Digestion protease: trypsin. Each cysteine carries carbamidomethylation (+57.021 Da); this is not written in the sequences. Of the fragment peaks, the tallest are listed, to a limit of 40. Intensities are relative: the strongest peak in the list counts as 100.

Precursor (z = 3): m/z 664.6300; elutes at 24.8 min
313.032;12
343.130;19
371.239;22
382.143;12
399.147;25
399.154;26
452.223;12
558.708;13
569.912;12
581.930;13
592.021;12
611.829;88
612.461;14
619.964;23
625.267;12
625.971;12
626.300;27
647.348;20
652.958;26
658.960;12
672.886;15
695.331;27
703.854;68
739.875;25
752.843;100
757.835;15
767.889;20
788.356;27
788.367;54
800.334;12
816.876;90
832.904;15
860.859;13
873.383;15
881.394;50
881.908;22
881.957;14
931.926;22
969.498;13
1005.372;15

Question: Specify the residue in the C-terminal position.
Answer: The residue is arginine (R).

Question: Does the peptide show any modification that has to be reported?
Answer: Yes. Modification list: phosphorylation on S7.

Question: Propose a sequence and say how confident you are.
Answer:
#1 ETEGADS[Phospho]PRPEDSGIVPR | 0.99

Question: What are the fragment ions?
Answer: {"y13++": 752.843, "y15++": 816.876, "y11++": 611.829, "y13-H3PO4++": 703.854, "y14++": 788.367, "y16++": 881.394, "y12++": 695.331, "b4-H2O": 399.154, "y3": 371.239, "y17++": 931.926, "y15-H3PO4++": 767.889, "b9-H2O": 1005.372, "b16++": 860.859, "y9": 969.498, "parent-NH3+++": 658.960}

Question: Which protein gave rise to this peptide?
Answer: RNA-binding protein 20 (RBM20, Q5T481), residues 1204 to 1221.

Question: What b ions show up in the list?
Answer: b16.